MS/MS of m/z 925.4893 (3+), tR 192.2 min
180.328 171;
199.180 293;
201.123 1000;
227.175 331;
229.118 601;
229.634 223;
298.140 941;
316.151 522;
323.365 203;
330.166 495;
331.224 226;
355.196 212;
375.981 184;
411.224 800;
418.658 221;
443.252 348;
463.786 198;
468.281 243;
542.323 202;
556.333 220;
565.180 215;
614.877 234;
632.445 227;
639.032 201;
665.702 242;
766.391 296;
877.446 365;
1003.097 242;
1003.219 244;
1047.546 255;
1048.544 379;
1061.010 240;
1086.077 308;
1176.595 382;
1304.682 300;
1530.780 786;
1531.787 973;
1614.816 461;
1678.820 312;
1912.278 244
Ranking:
1. DISIIITDLIM[Oxidation]PEKEGIETIMEVR, good, 90%
Formula: C121H208N28O41S2
Calculated monoisotopic mass: 2773.4493 Da
Precursor error: -1.2 ppm
Explained intensity: 61%
Cleavages seen: 8 of 23
Protein match: Response regulator (CT2061, H2VFJ0)
Location: 45-68
Taxon: Chlorobaculum tepidum
Stretches of unproven order: D1-I2, I6-M11, P12-E13, G16-I17, E18-R24
Peaks accounted for:
180.328 171 unknown;
199.180 293 int. II-CO;
201.123 1000 a2;
227.175 331 int. II;
229.118 601 b2;
229.634 223 unknown;
298.140 941 b3-H2O;
316.151 522 b3;
323.365 203 unknown;
330.166 495 int. ITD;
331.224 226 unknown;
355.196 212 int. PEK;
375.981 184 unknown;
411.224 800 b4-H2O;
418.658 221 unknown;
443.252 348 int. IITD;
463.786 198 unknown;
468.281 243 unknown;
542.323 202 b5;
556.333 220 unknown;
565.180 215 unknown;
614.877 234 unknown;
632.445 227 unknown;
639.032 201 unknown;
665.702 242 unknown;
766.391 296 unknown;
877.446 365 y7;
1003.097 242 unknown;
1003.219 244 unknown;
1047.546 255 y9;
1048.544 379 unknown;
1061.010 240 unknown;
1086.077 308 unknown;
1176.595 382 y10;
1304.682 300 y11;
1530.780 786 y13;
1531.787 973 y13 13C;
1614.816 461 unknown;
1678.820 312 unknown;
1912.278 244 unknown

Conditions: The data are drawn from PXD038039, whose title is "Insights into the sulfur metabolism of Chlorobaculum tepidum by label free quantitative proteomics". The origin of the sample is Chlorobaculum tepidum TLS. Sample conditions: material: whole cell lysate; time: 40 hours post incubation. Digestion was done with trypsin. The experiment used HCD for fragmentation.